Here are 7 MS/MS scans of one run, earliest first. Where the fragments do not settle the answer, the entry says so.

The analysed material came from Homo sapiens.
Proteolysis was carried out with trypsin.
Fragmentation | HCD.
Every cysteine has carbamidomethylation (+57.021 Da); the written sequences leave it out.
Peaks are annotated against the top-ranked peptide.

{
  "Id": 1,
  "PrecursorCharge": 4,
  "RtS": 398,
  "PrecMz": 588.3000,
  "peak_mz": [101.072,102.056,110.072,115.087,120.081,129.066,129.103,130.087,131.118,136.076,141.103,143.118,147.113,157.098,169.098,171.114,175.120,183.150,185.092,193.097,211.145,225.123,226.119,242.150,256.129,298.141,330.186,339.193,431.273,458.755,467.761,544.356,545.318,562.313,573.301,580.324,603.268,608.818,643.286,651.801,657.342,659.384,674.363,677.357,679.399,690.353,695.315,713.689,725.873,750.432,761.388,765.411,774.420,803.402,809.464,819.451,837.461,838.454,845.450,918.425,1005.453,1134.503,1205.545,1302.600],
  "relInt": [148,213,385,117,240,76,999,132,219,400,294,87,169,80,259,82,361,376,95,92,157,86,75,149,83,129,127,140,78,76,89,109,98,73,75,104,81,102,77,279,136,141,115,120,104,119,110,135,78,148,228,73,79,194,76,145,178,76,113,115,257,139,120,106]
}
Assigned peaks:
- 147.113: y1
- 431.273: y3
- 545.318: y4
- 674.363: y5
- 803.402: y6
- 918.425: y7
- 1005.453: y8
- 1134.503: y9
- 1205.545: y10
- 603.268: y10(2+)
- 1302.600: y11
- 651.801: y11(2+)
- 695.315: y12(2+)
- 713.689: y19(3+)
- 211.145: b2
- 129.103: y1-H2O
- 130.087: y1-NH3
- 657.342: y5-NH3
- 643.286: y11-NH3(2+)
- 183.150: a2
- 256.129: internal ASP
- 298.141: internal PAE
- 580.324: internal PRQPT
- 101.072: Imm-Q
- 102.056: Imm-E
Sequence: LPPRQPTVASPAESDEENRQK at M+1 (fairly high)
PTMs: none | Formula: C98H161N31O36

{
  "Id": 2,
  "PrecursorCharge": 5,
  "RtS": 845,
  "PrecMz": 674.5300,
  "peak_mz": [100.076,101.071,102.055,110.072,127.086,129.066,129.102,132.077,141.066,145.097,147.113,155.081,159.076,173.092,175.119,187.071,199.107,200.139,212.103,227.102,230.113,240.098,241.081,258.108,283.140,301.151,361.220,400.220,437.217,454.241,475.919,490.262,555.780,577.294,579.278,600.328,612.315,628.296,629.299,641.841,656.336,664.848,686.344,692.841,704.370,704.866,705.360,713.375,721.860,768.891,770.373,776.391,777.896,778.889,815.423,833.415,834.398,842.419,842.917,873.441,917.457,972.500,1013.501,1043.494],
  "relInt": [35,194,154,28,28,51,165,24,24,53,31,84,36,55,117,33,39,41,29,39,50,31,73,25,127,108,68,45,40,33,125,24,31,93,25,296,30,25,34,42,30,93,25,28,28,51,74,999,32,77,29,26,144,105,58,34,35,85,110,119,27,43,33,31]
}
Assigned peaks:
- 175.119: y1
- 361.220: y3
- 490.262: y4
- 577.294: y5
- 705.360: y6
- 776.391: y7
- 873.441: y8
- 600.328: y11(2+)
- 664.848: y12(2+)
- 713.375: y13(2+)
- 475.919: y13(3+)
- 777.896: y14(2+)
- 842.419: y15(2+)
- 173.092: b2
- 301.151: b3
- 400.220: b4
- 815.423: b8
- 686.344: b13(2+)
- 721.860: b14(2+)
- 778.889: b15(2+)
- 656.336: y12-NH3(2+)
- 704.370: y13-H2O(2+)
- 704.866: y13-NH3(2+)
- 768.891: y14-H2O(2+)
- 833.415: y15-H2O(2+)
- 155.081: b2-H2O
- 283.140: b3-H2O
- 770.373: b15-NH3(2+)
- 834.398: b16-H2O(2+)
- 145.097: a2
- 141.066: internal SA-H2O
- 159.076: internal SA
- 187.071: internal GE
- 199.107: internal TP
- 212.103: internal TQ-H2O
- 227.102: internal EP
- 230.113: internal TQ
- 454.241: internal PEAR
- 628.296: internal PKDESA
- 101.071: Imm-Q
- 102.055: Imm-E
- 842.917: y15(2+)+i
Sequence: ATQVGEKTPKDESANQ(deam)EEPEARVPAQSESVR (medium); ATQVGEKTPKDESAN(deam)QEEPEARVPAQSESVR (very low); ATQVGEKTPKDESANQEEPEARVPAQSESVR at M+1 (very low)

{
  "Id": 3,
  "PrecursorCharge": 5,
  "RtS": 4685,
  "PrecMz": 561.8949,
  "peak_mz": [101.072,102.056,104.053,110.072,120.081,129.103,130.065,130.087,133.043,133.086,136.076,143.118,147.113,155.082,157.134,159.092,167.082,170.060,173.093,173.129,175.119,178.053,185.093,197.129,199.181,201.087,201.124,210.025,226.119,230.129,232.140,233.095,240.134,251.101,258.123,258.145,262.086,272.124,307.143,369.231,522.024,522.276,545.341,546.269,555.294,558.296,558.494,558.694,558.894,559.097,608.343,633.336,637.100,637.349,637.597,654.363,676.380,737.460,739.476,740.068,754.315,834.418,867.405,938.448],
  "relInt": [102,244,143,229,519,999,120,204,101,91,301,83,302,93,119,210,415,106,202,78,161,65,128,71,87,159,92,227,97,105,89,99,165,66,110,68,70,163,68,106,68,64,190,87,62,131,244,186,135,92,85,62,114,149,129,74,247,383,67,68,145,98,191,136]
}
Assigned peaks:
- 147.113: y1
- 545.341: y4
- 676.380: y5
- 129.103: y1-H2O
- 130.087: y1-NH3
- 102.056: a1
- 233.095: a2
- 558.296: parent-H2O(5+)
- 558.494: parent-NH3(5+)
- 104.053: Imm-M
- 558.694: parent-NH3(5+)+i
- 558.894: parent-NH3(5+)+2i
- 559.097: parent-NH3(5+)+3i
Sequence: EMAEKEKEKIEREKEELMERLK (low)

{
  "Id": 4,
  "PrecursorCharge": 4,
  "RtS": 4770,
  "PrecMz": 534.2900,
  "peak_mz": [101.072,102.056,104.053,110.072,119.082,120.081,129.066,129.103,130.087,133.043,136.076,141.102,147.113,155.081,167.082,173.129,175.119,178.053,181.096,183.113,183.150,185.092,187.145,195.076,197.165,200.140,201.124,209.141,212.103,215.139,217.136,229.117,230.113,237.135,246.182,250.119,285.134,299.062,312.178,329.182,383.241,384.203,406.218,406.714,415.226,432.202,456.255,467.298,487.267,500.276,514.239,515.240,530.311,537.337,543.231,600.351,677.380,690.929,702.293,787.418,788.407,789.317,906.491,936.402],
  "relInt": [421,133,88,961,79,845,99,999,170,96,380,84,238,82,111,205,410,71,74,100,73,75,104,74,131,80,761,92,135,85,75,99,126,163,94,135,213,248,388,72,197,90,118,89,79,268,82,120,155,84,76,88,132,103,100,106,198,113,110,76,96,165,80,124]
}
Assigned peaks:
- 147.113: y1
- 246.182: y2
- 383.241: y3
- 530.311: y4
- 677.380: y5
- 906.491: y7
- 329.182: b5(2+)
- 415.226: b7(2+)
- 500.276: b9(2+)
- 129.103: y1-H2O
- 130.087: y1-NH3
- 788.407: y6-NH3
- 406.218: b7-H2O(2+)
- 406.714: b7-NH3(2+)
- 384.203: internal FHV
- 432.202: internal FFH
- 101.072: Imm-Q
- 104.053: Imm-M
- 110.072: Imm-H
- 120.081: Imm-F
Sequence: KIMFHATVATQTQFFHVK (high)
PTMs: none | Formula: C100H152N26O24S

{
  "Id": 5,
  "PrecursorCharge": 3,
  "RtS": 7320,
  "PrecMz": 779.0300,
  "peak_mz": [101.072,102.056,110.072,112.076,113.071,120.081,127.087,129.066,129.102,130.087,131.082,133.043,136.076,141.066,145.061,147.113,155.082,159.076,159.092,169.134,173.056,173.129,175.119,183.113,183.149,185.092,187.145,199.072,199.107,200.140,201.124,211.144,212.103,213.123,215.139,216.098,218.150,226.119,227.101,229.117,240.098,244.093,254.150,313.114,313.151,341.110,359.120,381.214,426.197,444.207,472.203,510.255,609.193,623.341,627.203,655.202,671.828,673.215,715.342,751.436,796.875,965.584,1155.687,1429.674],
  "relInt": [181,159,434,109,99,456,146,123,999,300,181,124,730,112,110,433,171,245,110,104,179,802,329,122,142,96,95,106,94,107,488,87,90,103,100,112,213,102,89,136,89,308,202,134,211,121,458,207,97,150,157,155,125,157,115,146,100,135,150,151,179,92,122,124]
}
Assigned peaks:
- 147.113: y1
- 218.150: y2
- 381.214: y3
- 510.255: y4
- 623.341: y5
- 751.436: y6
- 671.828: y11(2+)
- 1429.674: y12
- 715.342: y12(2+)
- 796.875: y13(2+)
- 159.076: b2
- 444.207: b5
- 129.102: y1-H2O
- 130.087: y1-NH3
- 200.140: y2-H2O
- 201.124: y2-NH3
- 141.066: b2-H2O
- 254.150: b3-H2O
- 426.197: b5-H2O
- 131.082: a2
- 244.093: internal N(deam)GA
- 359.120: internal N(deam)GAD
- 102.056: Imm-E
- 133.043: Imm-C(cam)
- 136.076: Imm-Y
Sequence: ASLN(deam)GADIYSGCCTLKIEYAK (fairly high)
PTMs: deamidation on N4 | Formula: C100H159N25O35S2

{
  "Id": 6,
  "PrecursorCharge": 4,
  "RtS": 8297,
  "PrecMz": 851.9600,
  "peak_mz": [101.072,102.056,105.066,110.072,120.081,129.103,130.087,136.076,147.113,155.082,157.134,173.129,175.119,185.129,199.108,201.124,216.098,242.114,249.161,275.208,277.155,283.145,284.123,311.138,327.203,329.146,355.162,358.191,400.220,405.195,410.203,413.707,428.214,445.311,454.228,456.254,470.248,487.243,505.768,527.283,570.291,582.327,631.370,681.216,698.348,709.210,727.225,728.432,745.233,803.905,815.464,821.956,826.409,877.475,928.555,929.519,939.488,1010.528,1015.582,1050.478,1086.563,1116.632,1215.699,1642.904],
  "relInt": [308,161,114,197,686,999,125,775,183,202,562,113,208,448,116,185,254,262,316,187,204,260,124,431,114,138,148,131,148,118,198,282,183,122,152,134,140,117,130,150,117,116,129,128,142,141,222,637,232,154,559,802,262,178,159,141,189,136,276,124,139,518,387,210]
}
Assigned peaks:
- 147.113: y1
- 275.208: y2
- 445.311: y4
- 728.432: y7
- 815.464: y8
- 928.555: y9
- 1015.582: y10
- 1116.632: y11
- 1215.699: y12
- 1642.904: y17
- 821.956: y17(2+)
- 185.129: b2
- 1010.528: b9
- 505.768: b9(2+)
- 129.103: y1-H2O
- 130.087: y1-NH3
- 877.475: y18-NH3(2+)
- 157.134: a2
- 155.082: internal PG
- 173.129: internal IS-CO
- 199.108: internal PT
- 201.124: internal IS
- 216.098: internal SQ
- 242.114: internal PGS
- 249.161: internal YI-CO
- 277.155: internal YI
- 283.145: internal FY-CO
- 284.123: internal PGE
- 311.138: internal FY
- 327.203: internal PTK
- 329.146: internal PGSS
- 355.162: internal PGEA
- 428.214: internal PGSSV
- 454.228: internal PGEAV
- 527.283: internal PGSSVV
- 570.291: internal PTKNE
- 582.327: internal PGEAVK
- 698.348: internal PTKNEQ
- 101.072: Imm-Q
- 102.056: Imm-E
- 120.081: Imm-F
- 136.076: Imm-Y
Sequence: IAPTKNEQQLFYISQPGSSVVTSLSPGEAVKK at M+1 (fairly high)
PTMs: none | Formula: C152H247N39O49

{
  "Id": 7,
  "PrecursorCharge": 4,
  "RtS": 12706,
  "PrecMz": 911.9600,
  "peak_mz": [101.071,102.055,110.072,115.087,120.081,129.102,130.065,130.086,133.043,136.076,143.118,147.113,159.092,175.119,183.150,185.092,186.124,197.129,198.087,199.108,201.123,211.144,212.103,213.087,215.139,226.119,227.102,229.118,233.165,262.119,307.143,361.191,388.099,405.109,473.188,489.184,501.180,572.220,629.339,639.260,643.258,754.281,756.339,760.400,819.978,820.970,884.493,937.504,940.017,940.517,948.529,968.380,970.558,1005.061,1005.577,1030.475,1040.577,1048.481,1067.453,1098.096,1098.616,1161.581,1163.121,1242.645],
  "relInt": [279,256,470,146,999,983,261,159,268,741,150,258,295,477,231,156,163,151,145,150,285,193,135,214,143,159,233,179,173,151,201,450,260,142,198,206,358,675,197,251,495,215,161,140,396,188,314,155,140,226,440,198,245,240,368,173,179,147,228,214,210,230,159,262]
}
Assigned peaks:
- 175.119: y1
- 760.400: y6
- 970.558: y8
- 819.978: y14(2+)
- 884.493: y15(2+)
- 948.529: y16(2+)
- 1005.061: y17(2+)
- 1040.577: y18(2+)
- 1098.096: y19(2+)
- 1242.645: y21(2+)
- 629.339: b5
- 1048.481: b9
- 1161.581: b10
- 940.017: y16-NH3(2+)
- 1030.475: b9-H2O
- 233.165: a2
- 405.109: internal CEN(deam)
- 101.071: Imm-Q
- 102.055: Imm-E
- 120.081: Imm-F
- 133.043: Imm-C(cam)
- 159.092: Imm-W
- 940.517: y16-NH3(2+)+i
Sequence: FLRPDGTCTLCEN(deam)ALQEGTLQRLPLALTNWR (fairly high)
PTMs: deamidation on N13 | Formula: C158H254N46O49S2